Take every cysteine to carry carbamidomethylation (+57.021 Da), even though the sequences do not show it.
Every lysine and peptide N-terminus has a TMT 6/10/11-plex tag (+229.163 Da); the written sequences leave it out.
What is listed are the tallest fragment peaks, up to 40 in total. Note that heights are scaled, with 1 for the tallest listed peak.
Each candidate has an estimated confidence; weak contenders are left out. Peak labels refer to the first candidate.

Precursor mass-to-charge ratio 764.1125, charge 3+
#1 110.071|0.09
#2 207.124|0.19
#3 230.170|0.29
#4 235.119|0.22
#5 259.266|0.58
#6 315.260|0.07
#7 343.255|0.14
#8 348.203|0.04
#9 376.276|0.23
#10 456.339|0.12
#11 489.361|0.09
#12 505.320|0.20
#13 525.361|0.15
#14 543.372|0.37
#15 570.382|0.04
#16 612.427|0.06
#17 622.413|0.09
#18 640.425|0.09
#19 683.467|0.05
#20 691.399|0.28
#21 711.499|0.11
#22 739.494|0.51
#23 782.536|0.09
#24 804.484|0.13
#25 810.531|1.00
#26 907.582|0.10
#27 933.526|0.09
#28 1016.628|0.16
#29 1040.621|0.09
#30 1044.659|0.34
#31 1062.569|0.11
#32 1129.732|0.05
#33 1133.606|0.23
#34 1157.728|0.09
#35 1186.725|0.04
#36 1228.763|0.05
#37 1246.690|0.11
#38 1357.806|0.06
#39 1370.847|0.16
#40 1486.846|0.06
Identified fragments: b6 (810.531), b5 (739.494), b3 (543.372), intact tag (230.170), y3 (691.399), y7 (1133.606), y1 (376.276), internal PH (235.119), y2 (505.320), internal PH-CO (207.124), b3-H2O (525.361), b1 (343.255), y4 (804.484), b2 (456.339), a5 (711.499), y6 (1062.569), y8 (1246.690), b7 (907.582), b4-H2O (622.413), H immonium (110.071), a6 (782.536), y5 (933.526), b4 (640.425), b9 (1157.728), a1 (315.260), b12 (1486.846), b11 (1357.806), a4 (612.427), b10 (1228.763), a9 (1129.732), internal PHL (348.203)
Proposed sequence: LLSPVAPHLAEELWEK - confident, 99%
Modified residues: only the fixed ones
Mass error: +0.8 ppm
Matched intensity: 78%
Protein match: Leucine--tRNA ligase (leuS, P36430)
Order not fixed by the main ion series: none
Probable co-eluting peptide: LGLGLIEDIK, 2+, precursor 764.99. Ions: y2 (489.361), b4 (570.382), b5 (683.467), y7 (1016.628), b8 (1040.621), y9 (1186.725)

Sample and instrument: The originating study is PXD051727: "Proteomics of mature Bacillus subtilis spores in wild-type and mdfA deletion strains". Sample from Bacillus subtilis PY79. Cleaved with trypsin. Tandem mass spectra were obtained on Orbitrap Fusion.